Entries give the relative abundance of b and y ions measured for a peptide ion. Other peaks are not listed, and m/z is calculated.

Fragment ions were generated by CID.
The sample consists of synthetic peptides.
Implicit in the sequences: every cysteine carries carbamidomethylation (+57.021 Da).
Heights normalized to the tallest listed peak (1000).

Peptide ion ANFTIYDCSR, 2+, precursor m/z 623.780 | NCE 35
175.119 1 y1
186.087 21 b2
262.151 24 y2
333.156 75 b3
407.182 3 y6^2+
422.182 54 y3
434.203 80 b4
531.240 121 y8^2+
537.209 219 y4
547.287 237 b5
588.261 17 y9^2+
700.272 1000 y5
710.351 49 b6
813.356 285 y6
825.378 33 b7
914.404 274 y7
985.408 16 b8
1061.472 111 y8
1072.440 14 b9

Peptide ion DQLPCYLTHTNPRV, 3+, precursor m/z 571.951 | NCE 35
186.124 1 y3^2+
243.145 4 y4^2+
244.093 149 b2
274.187 1 y2
357.177 84 b3
362.198 2 y6^2+
371.240 11 y3
412.722 7 y7^2+
469.264 8 y8^2+
485.283 7 y4
550.796 11 y9^2+
564.761 1 b9^2+
586.331 5 y5
614.260 2 b5
615.285 2 b10^2+
630.811 9 y10^2+
672.306 6 b11^2+
679.338 1000 y11^2+
723.390 4 y6
735.880 373 y12^2+
777.324 2 b6
798.883 11 b13^2+
799.909 15 y13^2+
824.437 1 y7
890.408 1 b7
937.521 1 y8
991.455 1 b8
1100.585 1 y9
1260.615 1 y10
1470.752 1 y12

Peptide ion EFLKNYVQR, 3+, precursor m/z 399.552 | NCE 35
152.092 12 y2^2+
175.119 49 y1
201.627 43 y3^2+
277.118 7 b2
283.158 45 y4^2+
303.178 1000 y2
316.674 1 b5^2+
340.180 78 y5^2+
390.202 87 b3
402.246 149 y3
404.227 258 y6^2+
447.740 19 b7^2+
460.769 75 y7^2+
511.769 2 b8^2+
518.297 1 b4
534.303 6 y8^2+
565.309 17 y4
679.352 15 y5
795.404 2 b6
894.472 1 b7

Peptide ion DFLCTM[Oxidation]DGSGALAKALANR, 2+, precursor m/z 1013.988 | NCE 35
289.162 23 y2
360.199 111 y3
376.187 67 b3
464.290 17 y9^2+
473.283 191 y4
536.217 74 b4
536.317 74 y11^2+
544.320 447 y5
564.828 68 y12^2+
622.341 40 y13^2+
637.265 173 b5
672.415 778 y6
695.859 29 y14^2+
742.331 29 b14^2+
743.452 396 y7
746.383 160 y15^2+
777.850 22 b15^2+
784.300 121 b6
834.392 58 b16^2+
856.536 215 y8
869.911 62 b17^2+
899.327 173 b7
927.573 130 y9
956.349 58 b8
956.474 58 y18^2+
984.595 516 y10
1043.381 39 b9
1071.627 107 y11
1100.402 18 b10
1128.648 1000 y12
1171.439 51 b11
1243.675 159 y13
1284.524 53 b12
1355.561 26 b13
1390.711 66 y14
1483.656 31 b14
1491.758 110 y15
1554.693 73 b15
1651.789 23 y16
1667.777 49 b16
1764.873 4 y17
1852.857 2 b18